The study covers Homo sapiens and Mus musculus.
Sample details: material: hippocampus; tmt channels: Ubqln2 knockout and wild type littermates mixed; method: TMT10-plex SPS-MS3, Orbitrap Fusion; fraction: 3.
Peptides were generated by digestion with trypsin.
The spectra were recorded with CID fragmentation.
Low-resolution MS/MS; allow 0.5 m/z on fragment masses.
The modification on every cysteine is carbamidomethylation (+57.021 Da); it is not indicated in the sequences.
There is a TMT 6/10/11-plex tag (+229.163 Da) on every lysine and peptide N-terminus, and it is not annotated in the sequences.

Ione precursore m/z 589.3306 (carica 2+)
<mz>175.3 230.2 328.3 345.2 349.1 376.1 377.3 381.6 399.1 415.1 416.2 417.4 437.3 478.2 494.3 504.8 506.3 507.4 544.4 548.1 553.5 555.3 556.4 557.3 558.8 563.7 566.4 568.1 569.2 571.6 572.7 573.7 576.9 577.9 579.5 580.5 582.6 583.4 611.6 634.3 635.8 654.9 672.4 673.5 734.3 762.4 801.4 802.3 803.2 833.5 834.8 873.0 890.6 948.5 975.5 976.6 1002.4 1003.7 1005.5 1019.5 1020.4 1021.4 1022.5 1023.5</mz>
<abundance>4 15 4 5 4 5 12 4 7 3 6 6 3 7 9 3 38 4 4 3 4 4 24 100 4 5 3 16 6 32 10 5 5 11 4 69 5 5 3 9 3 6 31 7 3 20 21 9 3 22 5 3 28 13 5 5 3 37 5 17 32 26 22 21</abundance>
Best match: FEQQAGLR
Certainty: 99%
Lower-ranked matches: n/a
Formula: C49[13C]4H85N14[15N]O15 | Precursor error: +1.0 ppm | Share of listed intensity explained: 40% | Backbone bonds with an ion: 7 of 7 | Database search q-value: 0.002 | Neutral mass: 1176.647 Da | Order taken from the database: none
Assignments: 175.3 y1+ | 345.2 y3+ | 416.2 y4+ | 544.4 y5+ | 672.4 y6+ | 801.4 y7+ | 377.3 b1+ | 506.3 b2+ | 634.3 b3+ | 762.4 b4+ | 833.5 b5+ | 890.6 b6+ | 1003.7 b7+ | 328.3 y3-NH3+ | 580.5 prec-H2O++ | 507.4 b2+ isotope | 673.5 y6+ isotope | 802.3 y7+ isotope